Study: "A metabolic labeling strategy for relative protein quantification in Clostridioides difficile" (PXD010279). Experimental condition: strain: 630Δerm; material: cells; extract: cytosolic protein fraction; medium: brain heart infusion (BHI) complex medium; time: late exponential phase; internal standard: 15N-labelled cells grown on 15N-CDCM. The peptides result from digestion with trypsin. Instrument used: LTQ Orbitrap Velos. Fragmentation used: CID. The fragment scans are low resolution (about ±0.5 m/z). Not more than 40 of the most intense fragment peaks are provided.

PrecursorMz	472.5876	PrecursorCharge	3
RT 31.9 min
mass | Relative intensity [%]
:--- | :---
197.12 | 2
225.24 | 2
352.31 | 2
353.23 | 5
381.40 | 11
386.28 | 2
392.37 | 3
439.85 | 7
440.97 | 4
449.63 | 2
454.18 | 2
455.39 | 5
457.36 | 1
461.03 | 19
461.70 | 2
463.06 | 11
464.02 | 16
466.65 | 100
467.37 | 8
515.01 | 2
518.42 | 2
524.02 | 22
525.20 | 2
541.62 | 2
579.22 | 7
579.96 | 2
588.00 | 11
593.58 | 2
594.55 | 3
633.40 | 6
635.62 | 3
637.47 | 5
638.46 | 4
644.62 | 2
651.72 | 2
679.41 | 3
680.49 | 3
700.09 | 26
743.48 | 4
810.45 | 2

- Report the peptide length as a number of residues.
  The peptide is 13 residues long.

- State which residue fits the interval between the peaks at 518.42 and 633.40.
  gap=114.98; residue=aspartate (D); residue mass=115.03

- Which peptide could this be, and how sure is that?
  QLQDGLKDNSIGK 0.99

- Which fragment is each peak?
  y10^2 (524.02); y7^2 (381.40); y11^2 (588.00); y6 (633.40); b3-NH3 (353.23); y5 (518.42)

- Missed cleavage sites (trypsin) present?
  After K7; 1 in total.

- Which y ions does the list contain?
  y5, y6, y7, y10 and y11.